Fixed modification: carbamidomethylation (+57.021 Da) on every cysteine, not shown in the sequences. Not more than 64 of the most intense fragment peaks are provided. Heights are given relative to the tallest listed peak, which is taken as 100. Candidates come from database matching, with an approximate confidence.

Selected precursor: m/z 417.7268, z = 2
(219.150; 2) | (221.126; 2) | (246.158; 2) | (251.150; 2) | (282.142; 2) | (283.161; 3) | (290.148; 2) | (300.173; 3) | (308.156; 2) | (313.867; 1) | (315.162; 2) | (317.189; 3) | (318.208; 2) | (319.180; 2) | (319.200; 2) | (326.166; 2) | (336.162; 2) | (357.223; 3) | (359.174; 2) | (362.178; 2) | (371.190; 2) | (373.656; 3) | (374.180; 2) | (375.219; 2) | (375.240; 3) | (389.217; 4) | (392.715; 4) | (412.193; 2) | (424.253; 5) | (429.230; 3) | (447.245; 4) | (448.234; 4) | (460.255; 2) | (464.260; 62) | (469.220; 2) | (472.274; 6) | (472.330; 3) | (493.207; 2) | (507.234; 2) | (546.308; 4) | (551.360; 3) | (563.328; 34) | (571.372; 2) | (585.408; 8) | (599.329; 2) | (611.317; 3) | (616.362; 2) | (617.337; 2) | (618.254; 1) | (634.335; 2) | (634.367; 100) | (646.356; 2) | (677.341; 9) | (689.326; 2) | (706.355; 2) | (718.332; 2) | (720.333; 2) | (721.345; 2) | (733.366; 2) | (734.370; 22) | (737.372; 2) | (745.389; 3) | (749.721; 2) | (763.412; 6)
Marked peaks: 246.158 (y2 +AR); 317.189 (y3 +A); 464.260 (y4 +F); 563.328 (y5 +V); 634.367 (y6 +A); 763.412 (y7 +E); 371.190 (b4); 300.173 (y3-NH3); 546.308 (y5-NH3); 617.337 (y6-NH3); 745.389 (y7-H2O); 290.148 (int FAA); 389.217 (int AVFA)
Match: AEAVFAAR
Certainty: 0.99
Modified residues: none | Calculated mass: 833.4396 Da | Source protein: Hydroxyacylglutathione hydrolase (gloB, A0A0H3C4Z8) | Measured neutral mass: 833.439 Da

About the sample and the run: Taxon: Caulobacter vibrioides NA1000. Recorded for this sample: strain: NA1000; medium: PYE. The digest was prepared with trypsin. The instrument was timsTOF Pro.